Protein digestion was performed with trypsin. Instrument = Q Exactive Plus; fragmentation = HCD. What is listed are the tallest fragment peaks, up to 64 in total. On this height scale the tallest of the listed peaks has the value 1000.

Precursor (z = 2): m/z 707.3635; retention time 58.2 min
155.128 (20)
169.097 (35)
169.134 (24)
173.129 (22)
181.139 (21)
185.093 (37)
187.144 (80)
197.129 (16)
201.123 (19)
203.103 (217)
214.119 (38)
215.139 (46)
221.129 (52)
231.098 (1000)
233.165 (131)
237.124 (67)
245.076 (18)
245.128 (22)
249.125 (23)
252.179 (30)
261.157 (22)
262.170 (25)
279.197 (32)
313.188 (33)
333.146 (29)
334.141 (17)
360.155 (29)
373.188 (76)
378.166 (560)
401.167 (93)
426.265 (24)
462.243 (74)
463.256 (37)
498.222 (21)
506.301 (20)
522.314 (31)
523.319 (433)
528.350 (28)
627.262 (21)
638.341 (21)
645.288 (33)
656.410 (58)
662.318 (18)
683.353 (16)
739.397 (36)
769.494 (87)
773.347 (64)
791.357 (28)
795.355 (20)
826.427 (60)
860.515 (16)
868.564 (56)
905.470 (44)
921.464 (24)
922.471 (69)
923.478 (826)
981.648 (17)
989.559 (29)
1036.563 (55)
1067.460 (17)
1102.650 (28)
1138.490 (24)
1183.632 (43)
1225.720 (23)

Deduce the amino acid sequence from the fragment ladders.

The 2+ precursor at m/z 707.3635 corresponds to a neutral mass of 1412.712 Da.

y series | from C-terminus | start H2O + H+ (19.018):
y? 279.197: +260.179 = a gap, left open
y? 426.265: +147.068 = F
y? 523.319: +97.054 = P
y? 638.341: +115.022 = D
y? 739.397: +101.056 = T
y? 826.427: +87.030 = S
y? 923.478: +97.051 = P
y? 1036.563: +113.085 = L/I
y? 1183.632: +147.069 = F
From the last y ion to the whole peptide (MH+): 230.09 = a gap consistent with E + T

b series, N-terminal end first, starting from the mass of a proton (1.007):
b2 231.098: +230.091 = a gap consistent with E + T, or M + V
b3 378.166: +147.068 = F

These singly charged ions give only part of the sequence: <230.091>FLPSTDPF<260.179>. L = Leu or Ile.

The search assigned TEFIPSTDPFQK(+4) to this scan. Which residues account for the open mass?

TE weighs 230.090, for the gap of 230.091.
QK(+4) weighs 260.179, for the gap of 260.179.
Its calculated mass is 1412.713 Da, and the precursor gives 1412.712.

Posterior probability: 99%
Annotated peaks: 185.093 internal PS, 203.103 a2+, 231.098 b2+, 245.128 internal PF, 262.170 y2-NH3+, 279.197 y2+, 360.155 b3-H2O+, 373.188 internal PFQ, 378.166 b3+, 401.167 internal PSTD, 426.265 y3+, 462.243 y8++, 498.222 internal PSTDP, 523.319 y4+, 638.341 y5+, 645.288 internal PSTDPF, 739.397 y6+, 826.427 y7+, 905.470 y8-H2O+, 923.478 y8+, 1036.563 y9+, 1183.632 y10+